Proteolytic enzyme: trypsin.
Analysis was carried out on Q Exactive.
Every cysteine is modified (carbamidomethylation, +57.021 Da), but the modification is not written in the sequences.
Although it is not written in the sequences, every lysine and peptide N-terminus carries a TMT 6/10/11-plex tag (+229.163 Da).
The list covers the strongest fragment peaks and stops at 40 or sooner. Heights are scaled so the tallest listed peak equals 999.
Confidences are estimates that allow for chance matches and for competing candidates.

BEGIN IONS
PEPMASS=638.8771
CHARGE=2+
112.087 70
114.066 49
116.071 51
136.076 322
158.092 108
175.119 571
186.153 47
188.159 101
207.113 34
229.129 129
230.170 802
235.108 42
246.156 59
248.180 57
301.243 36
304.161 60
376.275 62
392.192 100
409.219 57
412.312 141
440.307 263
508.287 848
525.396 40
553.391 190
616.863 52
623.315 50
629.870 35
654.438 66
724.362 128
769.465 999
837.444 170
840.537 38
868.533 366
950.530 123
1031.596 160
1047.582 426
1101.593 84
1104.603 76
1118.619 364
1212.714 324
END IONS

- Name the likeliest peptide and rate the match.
  PIITDVYAR
ID confidence: 99%

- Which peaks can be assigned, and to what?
  112.087 (R-NH3 immonium) | 136.076 (Y immonium) | 158.092 (y1-NH3+) | 175.119 (y1+) | 207.113 (int YA-CO) | 229.129 (y2-NH3+) | 230.170 (whole tag) | 235.108 (int YA) | 246.156 (y2+) | 392.192 (y3-NH3+) | 409.219 (y3+) | 412.312 (a2+) | 440.307 (b2+) | 508.287 (y4+) | 525.396 (a3+) | 553.391 (b3+) | 623.315 (y5+) | 629.870 (parent-H2O++) | 654.438 (b4+) | 724.362 (y6+) | 769.465 (b5+) | 837.444 (y7+) | 840.537 (a6+) | 868.533 (b6+) | 950.530 (y8+) | 1031.596 (b7+)